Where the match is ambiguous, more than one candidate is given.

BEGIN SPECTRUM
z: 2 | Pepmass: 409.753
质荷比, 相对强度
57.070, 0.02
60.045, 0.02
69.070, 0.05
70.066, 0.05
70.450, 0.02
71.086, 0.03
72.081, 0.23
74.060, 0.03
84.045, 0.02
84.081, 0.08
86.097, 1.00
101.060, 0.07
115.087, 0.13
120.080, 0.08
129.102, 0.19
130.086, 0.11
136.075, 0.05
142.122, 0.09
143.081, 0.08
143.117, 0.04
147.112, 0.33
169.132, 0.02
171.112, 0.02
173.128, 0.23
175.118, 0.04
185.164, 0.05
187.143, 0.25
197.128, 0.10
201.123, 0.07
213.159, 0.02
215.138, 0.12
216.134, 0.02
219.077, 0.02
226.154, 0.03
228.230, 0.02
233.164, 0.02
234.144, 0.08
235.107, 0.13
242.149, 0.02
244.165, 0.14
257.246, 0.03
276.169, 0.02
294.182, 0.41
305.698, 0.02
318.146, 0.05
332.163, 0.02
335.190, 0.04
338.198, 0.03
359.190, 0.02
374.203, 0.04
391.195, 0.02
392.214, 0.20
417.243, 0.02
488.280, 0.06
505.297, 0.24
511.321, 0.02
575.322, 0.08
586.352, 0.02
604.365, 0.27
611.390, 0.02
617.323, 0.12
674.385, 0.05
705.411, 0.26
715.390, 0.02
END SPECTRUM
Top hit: ITVIGTSK [99%]
PTMs: none
Matched intensity: 66%
Cleavages seen: 7 of 7
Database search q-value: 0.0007
Measured neutral mass: 817.491 Da
Order not shown by the fragments: none
What each peak is: 147.112 is y1+ | 234.144 is y2+ | 335.190 is y3+ | 392.214 is y4+ | 505.297 is y5+ | 604.365 is y6+ | 705.411 is y7+ | 215.138 is b2+ | 129.102 is y1-H2O+ | 130.086 is y1-NH3+ | 216.134 is y2-H2O+ | 374.203 is y4-H2O+ | 586.352 is y6-H2O+ | 197.128 is b2-H2O+ | 187.143 is a2+ | 143.117 is IG-CO internal | 171.112 is IG internal | 173.128 is TV-CO internal | 185.164 is VI-CO internal | 201.123 is TV internal | 213.159 is VI internal | 359.190 is IGTS internal | 60.045 is immonium S | 72.081 is immonium V | 74.060 is immonium T | 84.081 is immonium K-NH3 | 86.097 is immonium L/I

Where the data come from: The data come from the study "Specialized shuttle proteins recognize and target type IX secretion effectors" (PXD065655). Biological source: Flavobacterium johnsoniae. Cells cross-linked with DSSO, lysed in DDM, anti-GFP agarose pull-down, short SDS-PAGE stacking, in-gel trypsin digest; nanoLC C18 50 cm, Q Exactive Plus, data-dependent top-10 HCD, label-free quantification. Experimental condition: strain: CJ1827 (streptomycin-resistant derivative of ATCC 17061); material: cell lysate; medium: Casitone Yeast Extract (CYE); extract: anti-GFP co-immunoprecipitation after DSSO cross-linking. Cleavage enzyme: trypsin. Measurements were performed with Q Exactive Plus as the instrument. Where isotope peaks gave a fragment's charge, it was converted to its singly charged m/z.